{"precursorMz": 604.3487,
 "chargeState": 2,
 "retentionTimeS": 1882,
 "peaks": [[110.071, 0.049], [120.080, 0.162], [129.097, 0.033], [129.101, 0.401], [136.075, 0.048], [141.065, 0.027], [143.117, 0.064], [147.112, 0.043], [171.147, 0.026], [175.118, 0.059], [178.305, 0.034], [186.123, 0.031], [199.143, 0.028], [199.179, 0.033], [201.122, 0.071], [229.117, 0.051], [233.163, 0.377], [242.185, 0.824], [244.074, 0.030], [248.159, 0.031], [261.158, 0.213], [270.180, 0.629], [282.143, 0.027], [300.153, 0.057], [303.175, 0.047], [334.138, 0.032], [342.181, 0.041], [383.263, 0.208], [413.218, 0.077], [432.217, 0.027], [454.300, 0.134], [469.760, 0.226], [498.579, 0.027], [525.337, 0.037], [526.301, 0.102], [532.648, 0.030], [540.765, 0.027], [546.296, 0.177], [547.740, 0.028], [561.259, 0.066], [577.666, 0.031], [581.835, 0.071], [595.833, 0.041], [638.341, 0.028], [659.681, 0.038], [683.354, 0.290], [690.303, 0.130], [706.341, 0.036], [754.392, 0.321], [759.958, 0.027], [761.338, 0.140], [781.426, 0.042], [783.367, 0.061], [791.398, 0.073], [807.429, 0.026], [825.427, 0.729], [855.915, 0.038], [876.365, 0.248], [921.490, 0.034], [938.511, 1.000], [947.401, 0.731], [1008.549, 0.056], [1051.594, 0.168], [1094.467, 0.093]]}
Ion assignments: H immonium at 110.071 | a1 at 129.101 | y1 at 175.118 | int SL at 201.122 | a2 at 242.185 | b2 at 270.180 | y6^2 at 342.181 | b3 at 383.263 | y8^2 at 413.218 | b4 at 454.300 | y9^2 at 469.760 | b5 at 525.337 | y10^2 at 526.301 | y5 at 546.296 | parent-17^2 at 595.833 | y6 at 683.354 | y7 at 754.392 | y8 at 825.427 | y9-17 at 921.490 | y9 at 938.511 | y10 at 1051.594
Best candidate: (cam)-VLIAAHGNSLR
Assignment confidence: 75%
Alternative assignments: none found

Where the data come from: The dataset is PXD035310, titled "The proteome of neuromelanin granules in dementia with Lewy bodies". Sample source (organism): Homo sapiens. Protease: trypsin. Acquisition: HCD on Orbitrap Fusion Lumos.